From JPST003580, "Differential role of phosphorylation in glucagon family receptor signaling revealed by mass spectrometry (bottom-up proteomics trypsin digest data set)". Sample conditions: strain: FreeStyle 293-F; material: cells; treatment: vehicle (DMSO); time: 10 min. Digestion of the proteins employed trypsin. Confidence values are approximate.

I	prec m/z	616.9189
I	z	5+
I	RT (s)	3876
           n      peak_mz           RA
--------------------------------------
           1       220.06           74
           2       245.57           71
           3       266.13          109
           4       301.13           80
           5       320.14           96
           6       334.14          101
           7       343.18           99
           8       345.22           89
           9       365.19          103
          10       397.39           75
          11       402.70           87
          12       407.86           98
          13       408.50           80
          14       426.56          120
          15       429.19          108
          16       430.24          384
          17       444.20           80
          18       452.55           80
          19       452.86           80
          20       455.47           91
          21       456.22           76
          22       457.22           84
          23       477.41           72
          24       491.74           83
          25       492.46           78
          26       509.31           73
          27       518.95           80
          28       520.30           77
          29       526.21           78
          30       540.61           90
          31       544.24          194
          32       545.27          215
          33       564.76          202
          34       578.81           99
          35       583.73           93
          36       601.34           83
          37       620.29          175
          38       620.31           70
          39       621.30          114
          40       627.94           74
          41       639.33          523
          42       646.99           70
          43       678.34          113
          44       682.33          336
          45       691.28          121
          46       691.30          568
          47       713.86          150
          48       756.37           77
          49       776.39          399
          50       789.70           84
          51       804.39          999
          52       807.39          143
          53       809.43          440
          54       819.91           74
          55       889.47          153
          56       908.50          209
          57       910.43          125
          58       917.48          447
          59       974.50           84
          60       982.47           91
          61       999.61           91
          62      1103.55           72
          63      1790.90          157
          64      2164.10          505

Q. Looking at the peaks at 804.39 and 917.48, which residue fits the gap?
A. For a gap of 113.09, the match is leucine or isoleucine (L/I), with residue mass 113.08.

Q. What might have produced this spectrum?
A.
* EREEFLIPIYHQVAVQFADLHDTPGR | secure

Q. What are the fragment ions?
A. 804.39 b6, 691.30 b5, 639.33 internal PIYHQ, 2164.10 y19, 917.48 b7, 776.39 a6, 430.24 y4, 682.33 y6, 545.27 y5, 544.24 b4, 620.29 y11-NH3 2+, 1790.90 y16, 889.47 y23 3+, 713.86 y13 2+, 910.43 y8, 678.34 y12 2+, 266.13 internal HQ, 429.19 internal YHQ, 334.14 internal FAD, 402.70 b6 2+, 301.13 internal YH

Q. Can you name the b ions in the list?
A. b4, b5, b6 and b7.